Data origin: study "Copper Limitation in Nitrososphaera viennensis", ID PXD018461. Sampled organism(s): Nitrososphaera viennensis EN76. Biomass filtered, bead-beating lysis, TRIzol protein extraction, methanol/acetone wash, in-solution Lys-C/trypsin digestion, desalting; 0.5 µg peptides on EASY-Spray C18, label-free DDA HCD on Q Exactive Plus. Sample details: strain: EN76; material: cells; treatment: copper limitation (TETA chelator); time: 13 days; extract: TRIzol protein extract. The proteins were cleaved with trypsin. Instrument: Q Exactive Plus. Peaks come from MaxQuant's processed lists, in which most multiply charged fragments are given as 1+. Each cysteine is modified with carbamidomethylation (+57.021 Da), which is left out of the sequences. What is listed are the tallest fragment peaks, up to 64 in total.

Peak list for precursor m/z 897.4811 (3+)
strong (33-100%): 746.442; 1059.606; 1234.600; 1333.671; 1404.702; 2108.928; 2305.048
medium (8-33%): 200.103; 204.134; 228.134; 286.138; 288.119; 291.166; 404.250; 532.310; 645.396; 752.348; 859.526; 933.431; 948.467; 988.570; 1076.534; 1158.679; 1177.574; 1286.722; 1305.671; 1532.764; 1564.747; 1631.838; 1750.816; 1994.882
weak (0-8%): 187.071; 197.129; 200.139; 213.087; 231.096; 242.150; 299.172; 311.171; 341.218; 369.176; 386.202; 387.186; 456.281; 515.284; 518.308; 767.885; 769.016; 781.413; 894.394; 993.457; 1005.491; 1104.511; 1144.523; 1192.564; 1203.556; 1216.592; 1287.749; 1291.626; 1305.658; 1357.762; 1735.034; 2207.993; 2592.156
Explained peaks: 197.129 [int PV] | 200.103 [int AQ] | 200.139 [a3] | 204.134 [y2] | 228.134 [b3] | 242.150 [int LQ] | 291.166 [y3] | 299.172 [int VAQ] | 341.218 [b4] | 386.202 [int QLSG] | 404.250 [y4] | 456.281 [int ITLQ] | 515.284 [y5-NH3] | 532.310 [y5] | 645.396 [y6] | 746.442 [y7] | 752.348 [b8] | 859.526 [y8] | 948.467 [b10] | 988.570 [y9] | 1005.491 [b11] | 1059.606 [y10] | 1076.534 [b12] | 1158.679 [y11] | 1177.574 [b13] | 1216.592 [b14-H2O] | 1234.600 [b14] | 1286.722 [y12] | 1305.671 [a15] | 1333.671 [b15] | 1357.762 [y13] | 1404.702 [b16] | 1532.764 [b17] | 1631.838 [b18]
Proposed peptide: GGILGCGHPVGATGVAQVAEITLQLSGK
Conf.: 99%
Modifications: only the fixed ones
Chemical formula: C116H196N34O37S
Theoretical neutral mass: 2689.4221 Da
Error: -0.2 ppm
Share of listed intensity explained: 62%
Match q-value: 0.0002
Protein: Acetoacetyl-CoA thiolase or ketoacyl-CoA thiolase (NVIE_004940, A0A060HD78)
Position in protein: 307-334
Precursor neutral mass: 2689.421 Da
Order not shown by the fragments: G1-I3, G5-H8, P9-V10, G27-K28